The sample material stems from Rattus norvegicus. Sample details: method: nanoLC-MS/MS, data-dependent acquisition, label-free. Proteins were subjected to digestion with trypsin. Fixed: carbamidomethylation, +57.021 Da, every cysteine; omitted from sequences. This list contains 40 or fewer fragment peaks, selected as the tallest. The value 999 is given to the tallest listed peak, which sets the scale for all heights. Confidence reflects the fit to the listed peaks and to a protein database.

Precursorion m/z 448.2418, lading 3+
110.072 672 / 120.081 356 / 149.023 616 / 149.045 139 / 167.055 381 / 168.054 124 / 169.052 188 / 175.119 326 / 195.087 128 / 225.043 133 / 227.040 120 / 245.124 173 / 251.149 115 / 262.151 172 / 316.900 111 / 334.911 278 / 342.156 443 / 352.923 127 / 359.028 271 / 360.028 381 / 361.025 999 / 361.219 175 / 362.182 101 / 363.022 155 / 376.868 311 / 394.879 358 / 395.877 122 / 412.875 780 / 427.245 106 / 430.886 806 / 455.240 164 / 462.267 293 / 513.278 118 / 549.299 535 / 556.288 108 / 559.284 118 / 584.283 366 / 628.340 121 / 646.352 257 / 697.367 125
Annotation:
175.119  y1
262.151  y2
361.219  y3
462.267  y4
549.299  y5
646.352  y6
342.156  b3
455.240  b4
584.283  b5
697.367  b6
245.124  y2-17
628.340  y6-18
427.245  a4
556.288  a5
110.072  imm. H
120.081  imm. F
Possible sequences:
1) FGHLEIPSTVSR 0.99
Modifications: none; Molecular formula: C60H95N17O18; Monoisotopic mass: 1341.7041 Da; Precursor error: -0.4 ppm; Matched intensity: 39%; Backbone bonds with an ion: 9 of 11; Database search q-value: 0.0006; Protein match: Lactoperoxidase (Lpo, A0ABK0KX43); Residues: 520-531; Neutral mass: 1341.704 Da